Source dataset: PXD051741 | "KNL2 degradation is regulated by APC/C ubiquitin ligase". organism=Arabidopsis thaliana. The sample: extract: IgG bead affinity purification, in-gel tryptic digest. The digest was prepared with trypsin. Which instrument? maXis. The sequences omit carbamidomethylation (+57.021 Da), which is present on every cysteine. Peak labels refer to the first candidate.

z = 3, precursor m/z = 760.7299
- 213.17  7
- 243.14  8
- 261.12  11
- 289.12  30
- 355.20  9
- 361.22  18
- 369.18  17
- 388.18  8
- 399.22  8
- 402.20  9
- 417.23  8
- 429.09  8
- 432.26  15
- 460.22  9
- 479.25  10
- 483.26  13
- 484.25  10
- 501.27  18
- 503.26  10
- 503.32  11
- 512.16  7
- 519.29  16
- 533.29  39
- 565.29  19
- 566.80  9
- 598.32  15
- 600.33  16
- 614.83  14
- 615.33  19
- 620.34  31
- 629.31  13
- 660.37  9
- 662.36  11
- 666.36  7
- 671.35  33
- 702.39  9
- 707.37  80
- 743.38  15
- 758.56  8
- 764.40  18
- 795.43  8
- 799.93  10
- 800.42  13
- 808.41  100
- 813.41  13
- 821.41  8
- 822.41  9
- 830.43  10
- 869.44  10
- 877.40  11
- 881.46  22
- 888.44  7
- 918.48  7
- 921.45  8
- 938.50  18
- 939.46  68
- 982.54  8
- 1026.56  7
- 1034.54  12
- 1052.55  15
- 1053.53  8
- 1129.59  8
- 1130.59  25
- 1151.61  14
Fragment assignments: y3 at 361.22, y4 at 432.26, y5 at 519.29, y6 at 620.34, y7 at 707.37, y8 at 808.41, y9 at 939.46, y10 at 1052.55, y11 at 1151.61, b5 at 501.27, b6 at 600.33, b8 at 800.42, b11 at 1129.59, y9-H2O at 921.45, y10-H2O at 1034.54, y17-H2O²⁺ at 881.46, b4-H2O at 355.20, b5-H2O at 483.26, b5-NH3 at 484.25, b9-H2O at 869.44, b10-H2O at 982.54
Candidate: TTLGQVAESIEVLMTSTSASVR
Confidence: 0.99
Mods: none
Intensity explained: 48%
Bonds covered: 12 of 21
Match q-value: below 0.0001
Residues whose order the peaks leave open: T1-Q5, A7-E8, S9-E11, S20-R22